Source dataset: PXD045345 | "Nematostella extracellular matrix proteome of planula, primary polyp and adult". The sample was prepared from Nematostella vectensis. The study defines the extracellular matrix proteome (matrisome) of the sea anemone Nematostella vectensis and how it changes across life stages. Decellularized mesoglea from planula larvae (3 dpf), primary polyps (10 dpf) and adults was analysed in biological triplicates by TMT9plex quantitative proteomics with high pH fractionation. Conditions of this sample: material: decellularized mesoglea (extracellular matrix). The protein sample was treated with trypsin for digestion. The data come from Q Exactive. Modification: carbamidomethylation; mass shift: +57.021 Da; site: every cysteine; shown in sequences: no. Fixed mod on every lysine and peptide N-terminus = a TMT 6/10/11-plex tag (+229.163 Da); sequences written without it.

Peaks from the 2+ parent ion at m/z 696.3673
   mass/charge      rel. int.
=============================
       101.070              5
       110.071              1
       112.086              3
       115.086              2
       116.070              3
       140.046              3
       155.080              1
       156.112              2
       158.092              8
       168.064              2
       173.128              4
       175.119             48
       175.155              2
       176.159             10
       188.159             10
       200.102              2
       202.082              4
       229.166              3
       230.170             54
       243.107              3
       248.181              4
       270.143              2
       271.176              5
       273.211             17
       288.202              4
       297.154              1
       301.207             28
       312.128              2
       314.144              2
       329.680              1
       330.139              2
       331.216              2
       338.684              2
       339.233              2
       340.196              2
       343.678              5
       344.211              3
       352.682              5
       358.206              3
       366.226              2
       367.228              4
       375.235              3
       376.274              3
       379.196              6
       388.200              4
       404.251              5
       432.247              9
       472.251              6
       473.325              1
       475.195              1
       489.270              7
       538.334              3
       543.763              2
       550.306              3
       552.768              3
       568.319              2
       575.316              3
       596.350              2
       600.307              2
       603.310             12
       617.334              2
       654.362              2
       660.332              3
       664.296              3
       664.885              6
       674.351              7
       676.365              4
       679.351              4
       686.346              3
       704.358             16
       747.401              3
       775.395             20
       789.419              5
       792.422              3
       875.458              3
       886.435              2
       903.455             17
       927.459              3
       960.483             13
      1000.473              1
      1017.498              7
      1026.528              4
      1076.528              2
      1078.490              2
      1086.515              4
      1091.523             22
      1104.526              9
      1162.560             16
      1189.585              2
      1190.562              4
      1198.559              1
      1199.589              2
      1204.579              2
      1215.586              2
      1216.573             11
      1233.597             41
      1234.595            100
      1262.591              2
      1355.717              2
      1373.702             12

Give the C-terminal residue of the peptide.
Arginine [R].

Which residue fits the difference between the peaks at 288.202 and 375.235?
The residue mass of serine (S) is 87.032, which matches the gap of 87.033.

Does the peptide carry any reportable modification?
Modifications to report: none.

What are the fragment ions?
175.119 y1
288.202 y2
375.235 y3
617.334 y5
789.419 y7
960.483 y9
1091.523 y10
301.207 b1
432.247 b2
489.270 b3
603.310 b4
704.358 b5
775.395 b6
903.455 b7
1017.498 b8
1104.526 b9
158.092 y1-NH3
271.176 y2-NH3
358.206 y3-NH3
472.251 y4-NH3
600.307 y5-NH3
686.346 b5-H2O
886.435 b7-NH3
1000.473 b8-NH3
1086.515 b9-H2O
273.211 a1
404.251 a2
575.316 a4
676.365 a5
747.401 a6
875.458 a7
1076.528 a9
312.128 internal-QNS-H2O
314.144 internal-AQN
330.139 internal-QNS
101.070 immonium Q
112.086 immonium R-NH3
230.170 cleaved tag

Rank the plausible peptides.
AMGNTAQNSIR
Confidence in the match: confident

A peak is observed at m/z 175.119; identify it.
For m/z 175.119, the assignment is y1: the last residue (R), charge 1+.

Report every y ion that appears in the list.
y1, y2, y3, y5, y7, y9 and y10.

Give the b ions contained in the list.
b1, b2, b3, b4, b5, b6, b7, b8 and b9.